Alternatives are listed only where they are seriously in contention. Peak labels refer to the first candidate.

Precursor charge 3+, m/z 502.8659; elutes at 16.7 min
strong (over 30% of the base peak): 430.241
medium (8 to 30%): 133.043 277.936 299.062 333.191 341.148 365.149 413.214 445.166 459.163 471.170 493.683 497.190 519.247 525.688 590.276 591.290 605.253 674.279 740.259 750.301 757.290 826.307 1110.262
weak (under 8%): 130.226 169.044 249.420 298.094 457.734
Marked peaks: 333.191: y3 | 430.241: y4 | 590.276: y5 | 750.301: y6 | 605.253: y10^2 | 298.094: b2 | 757.290: b6 | 459.163: b7^2 | 413.214: y4-NH3 | 740.259: b6-NH3 | 133.043: a1 | 497.190: prec-NH3^3
Top candidate: C[Carbamidomethyl]HRDGMC[Carbamidomethyl]C[Carbamidomethyl]PGTR
Confidence in the match: 0.90
Elemental formula: C55H91N23O19S4
Calculated mass: 1505.5744 Da
Error: +0.9 ppm
Explained intensity: 63%
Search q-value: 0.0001
From protein: Dickkopf-related protein 2 (Dkk2, Q9QYZ8)
Protein positions: 110-121
Organism: Mus musculus
Order taken from the database: C1-H2, R3-M6, G10-R12

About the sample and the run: Derived from Mus musculus. Protease: trypsin. Measured on Q Exactive (HCD).